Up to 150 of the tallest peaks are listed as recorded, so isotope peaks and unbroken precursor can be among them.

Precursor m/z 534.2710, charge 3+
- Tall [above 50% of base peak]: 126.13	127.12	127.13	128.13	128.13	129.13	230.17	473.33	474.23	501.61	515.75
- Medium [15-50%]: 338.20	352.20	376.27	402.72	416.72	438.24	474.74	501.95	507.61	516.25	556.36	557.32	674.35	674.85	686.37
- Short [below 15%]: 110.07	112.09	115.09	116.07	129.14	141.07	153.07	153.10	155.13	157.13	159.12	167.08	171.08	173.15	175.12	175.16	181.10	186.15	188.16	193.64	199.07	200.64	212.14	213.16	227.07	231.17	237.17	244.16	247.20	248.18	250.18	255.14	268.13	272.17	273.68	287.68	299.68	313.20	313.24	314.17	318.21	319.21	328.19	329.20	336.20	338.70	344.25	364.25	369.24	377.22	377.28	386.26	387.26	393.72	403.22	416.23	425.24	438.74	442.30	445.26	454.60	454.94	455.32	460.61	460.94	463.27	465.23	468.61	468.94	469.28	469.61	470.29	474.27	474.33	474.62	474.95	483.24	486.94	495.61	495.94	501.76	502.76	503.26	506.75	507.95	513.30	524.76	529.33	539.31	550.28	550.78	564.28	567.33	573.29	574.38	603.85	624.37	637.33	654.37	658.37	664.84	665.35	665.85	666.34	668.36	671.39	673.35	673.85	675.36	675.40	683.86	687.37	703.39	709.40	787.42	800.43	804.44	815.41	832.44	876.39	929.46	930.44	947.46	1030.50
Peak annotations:
- 376.27: y1 +K(tmt)
- 473.33: y2 +P
- 237.17: y2++
- 193.64: b1++ +(tmt)-R
- 244.16: b2++ +T
- 287.68: b3++ +S
- 703.39: b4 +E
- 352.20: b4++
- 832.44: b5 +E
- 416.72: b5++
- 947.46: b6 +D
- 474.23: b6++
- 455.32: y2-H2O
- 556.36: y3-H3PO4
- 671.39: y4-H3PO4
- 336.20: y4-H3PO4++
- 800.43: y5-H3PO4
- 470.29: b2-NH3
- 557.32: b3-NH3
- 686.37: b4-NH3
- 815.41: b5-NH3
- 929.46: b6-H2O
- 930.44: b6-NH3
- 465.23: b6-H2O++
- 1030.50: b7-H3PO4
- 515.75: b7-H3PO4++
- 564.28: b8-H3PO4++
- 804.44: a5
- 501.61: prec-H3PO4+++
- 112.09: imm(R-NH3)
- 230.17: tag ion
- 126.13: tag reporter
- 127.12: tag reporter
- 127.13: tag reporter
- 128.13: tag reporter
- 128.13: tag reporter
- 129.13: tag reporter
- 129.14: tag reporter
- 231.17: tag ion iso1
- 377.28: y1 iso1
- 474.33: y2 iso1
- 501.95: prec-H3PO4+++ iso1
- 516.25: b7-H3PO4++ iso1
- 687.37: b4-NH3 iso1
Likeliest peptide: (tmt)-RTSEEDT(ph)PK(tmt)
Est. probability: 99%
Modifications: a TMT 6/10/11-plex tag on the N-terminus, phosphorylation on T7 and a TMT 6/10/11-plex tag on K9; Calculated monoisotopic mass: 1599.7911 Da; Precursor error: +0.0 ppm; Explained intensity: 66%; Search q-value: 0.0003; Organism: Homo sapiens

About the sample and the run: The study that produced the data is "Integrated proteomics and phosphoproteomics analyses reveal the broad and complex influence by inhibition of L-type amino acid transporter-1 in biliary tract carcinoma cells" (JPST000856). Species of origin: Homo sapiens. Conditions of this sample: strain: KKU-055; material: biliary tract cancer cells; extract: IMAC phosphopeptide enrichment. Protease: trypsin. The mass spectrometer used for acquisition was Q Exactive.